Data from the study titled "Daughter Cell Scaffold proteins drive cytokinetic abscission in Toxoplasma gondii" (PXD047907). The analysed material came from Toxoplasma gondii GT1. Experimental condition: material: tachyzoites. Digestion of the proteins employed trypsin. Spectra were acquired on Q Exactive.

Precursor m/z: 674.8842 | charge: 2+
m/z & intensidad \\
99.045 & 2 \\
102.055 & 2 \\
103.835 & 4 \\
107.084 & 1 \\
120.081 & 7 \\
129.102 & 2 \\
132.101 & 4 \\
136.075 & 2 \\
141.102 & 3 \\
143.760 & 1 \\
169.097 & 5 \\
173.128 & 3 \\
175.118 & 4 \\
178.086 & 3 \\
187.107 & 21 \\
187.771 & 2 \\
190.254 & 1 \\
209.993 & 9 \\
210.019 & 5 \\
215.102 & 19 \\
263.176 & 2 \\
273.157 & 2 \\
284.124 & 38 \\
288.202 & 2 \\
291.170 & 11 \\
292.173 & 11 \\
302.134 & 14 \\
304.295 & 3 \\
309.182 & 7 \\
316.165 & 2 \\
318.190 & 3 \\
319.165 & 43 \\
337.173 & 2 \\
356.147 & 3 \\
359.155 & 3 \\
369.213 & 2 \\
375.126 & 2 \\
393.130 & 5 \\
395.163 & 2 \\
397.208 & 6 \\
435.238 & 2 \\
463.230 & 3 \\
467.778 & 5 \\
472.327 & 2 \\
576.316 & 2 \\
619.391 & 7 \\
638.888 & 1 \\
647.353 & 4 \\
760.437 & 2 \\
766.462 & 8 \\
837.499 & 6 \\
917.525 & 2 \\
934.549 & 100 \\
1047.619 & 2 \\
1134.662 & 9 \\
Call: DVSIPAFFLALR (confident, 99%)
Modifications: none; Calculated monoisotopic mass: 1347.7551 Da; Share of listed intensity explained: 65%; Bond coverage: 9 of 11; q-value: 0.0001; Species: Toxoplasma gondii; Measured neutral mass: 1347.754 Da
Matched peaks:
m/z 120.08: imm F
m/z 141.10: PA-CO internal
m/z 169.10: PA internal
m/z 175.12: y1+
m/z 187.11: a2+
m/z 215.10: b2+
m/z 284.12: b3-H2O+
m/z 288.20: y2+
m/z 302.13: b3+
m/z 316.17: PAF internal
m/z 369.21: SIPA internal
m/z 397.21: b4-H2O+
m/z 463.23: PAFF internal
m/z 467.78: y8++
m/z 472.33: y4+
m/z 576.32: PAFFL internal
m/z 619.39: y5+
m/z 647.35: PAFFLA internal
m/z 766.46: y6+
m/z 837.50: y7+
m/z 917.53: y8-NH3+
m/z 934.55: y8+
m/z 1134.66: y10+